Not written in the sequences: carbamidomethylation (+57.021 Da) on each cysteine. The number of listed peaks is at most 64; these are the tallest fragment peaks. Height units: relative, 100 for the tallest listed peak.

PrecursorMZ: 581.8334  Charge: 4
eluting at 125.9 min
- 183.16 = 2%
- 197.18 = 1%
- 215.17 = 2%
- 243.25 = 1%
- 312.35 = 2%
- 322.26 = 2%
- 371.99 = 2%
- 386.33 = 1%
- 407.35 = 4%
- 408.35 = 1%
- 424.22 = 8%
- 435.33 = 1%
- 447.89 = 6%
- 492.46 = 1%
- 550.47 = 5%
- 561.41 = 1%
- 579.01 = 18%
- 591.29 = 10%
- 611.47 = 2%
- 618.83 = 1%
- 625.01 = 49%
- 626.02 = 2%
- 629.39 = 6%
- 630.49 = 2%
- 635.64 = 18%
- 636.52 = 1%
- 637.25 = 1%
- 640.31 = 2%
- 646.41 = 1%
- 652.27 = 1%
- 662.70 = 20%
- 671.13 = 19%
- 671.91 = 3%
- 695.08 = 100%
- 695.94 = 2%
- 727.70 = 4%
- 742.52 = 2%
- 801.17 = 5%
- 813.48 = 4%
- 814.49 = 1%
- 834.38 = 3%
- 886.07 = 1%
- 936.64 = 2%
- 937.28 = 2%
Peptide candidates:
1. ELPITGLFLAIGHKPNTDLFK [confident]
Modifications: none
Formula: C110H174N26O29
Precursor mass error: +4.5 ppm
Cleavages seen: 11 of 20
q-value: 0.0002
Source protein: Thioredoxin reductase (B9G79_16505, A0A1Z3NC99)
Taxon: Bdellovibrio bacteriovorus
Stretches of unproven order: E1-L2, P3-I4, G6-L7, H13-K14, P15-D18, L19-K21
Annotated peaks:
- y3, 407.35
- y7, 834.38
- y9(2+), 550.47
- y10(2+), 579.01
- y11(2+), 635.64
- y11(3+), 424.22
- y12(2+), 671.13
- y12(3+), 447.89
- y13(2+), 727.70
- y14(2+), 801.17
- y16(3+), 591.29
- y17(3+), 625.01
- y19(3+), 695.08
- y18(3+) or y12-NH3(2+), 662.70
- y3 M+1, 408.35

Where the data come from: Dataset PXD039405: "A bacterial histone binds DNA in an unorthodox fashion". The sample: organism: Bdellovibrio bacteriovorus; material: cells; extract: sucrose gradient top fraction (soluble cytosolic proteins); method: LTQ Orbitrap Velos, CID, 120 min stepped gradient. Proteins were cut into peptides with trypsin. Which fragmentation method? CID. Fragment masses are of low resolution, good to about 0.5 m/z.